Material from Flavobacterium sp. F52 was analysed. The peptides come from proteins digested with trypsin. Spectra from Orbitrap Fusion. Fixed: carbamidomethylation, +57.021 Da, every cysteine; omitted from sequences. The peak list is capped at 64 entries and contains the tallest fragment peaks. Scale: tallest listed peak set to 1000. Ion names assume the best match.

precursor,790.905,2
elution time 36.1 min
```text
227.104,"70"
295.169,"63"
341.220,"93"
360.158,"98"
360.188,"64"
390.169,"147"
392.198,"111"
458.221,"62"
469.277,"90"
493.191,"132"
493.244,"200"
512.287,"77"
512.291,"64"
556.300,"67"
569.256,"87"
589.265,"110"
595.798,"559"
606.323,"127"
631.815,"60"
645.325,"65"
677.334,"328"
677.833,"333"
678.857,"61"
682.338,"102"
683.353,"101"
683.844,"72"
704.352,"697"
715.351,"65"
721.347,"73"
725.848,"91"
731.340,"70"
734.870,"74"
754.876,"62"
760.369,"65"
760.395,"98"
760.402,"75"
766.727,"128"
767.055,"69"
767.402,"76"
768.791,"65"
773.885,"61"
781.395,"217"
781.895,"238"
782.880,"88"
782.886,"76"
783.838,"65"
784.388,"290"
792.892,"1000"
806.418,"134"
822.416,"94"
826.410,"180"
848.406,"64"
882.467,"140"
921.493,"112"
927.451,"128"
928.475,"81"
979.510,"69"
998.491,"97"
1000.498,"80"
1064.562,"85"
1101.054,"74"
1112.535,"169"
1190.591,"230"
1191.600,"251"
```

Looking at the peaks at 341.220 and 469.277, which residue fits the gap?
For a gap of 128.057, the match is glutamine (Q), with residue mass 128.059.

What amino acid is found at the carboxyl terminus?
Lysine, i.e. K.

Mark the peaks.
341.220: b(3) | 392.198: y(3) | 469.277: b(4) | 493.244: y(4) | 606.323: y(5) | 677.334: y(12)^2 | 677.833: y(12)^2 isotope | 725.848: y(13)-17^2 | 781.895: prec-18^2 | 826.410: y(7) | 927.451: y(8) | 998.491: y(9) | 1112.535: y(10)

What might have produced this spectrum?
LNLQNATGYLTMNK
Chance of being right: 0.99

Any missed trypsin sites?
No site was missed.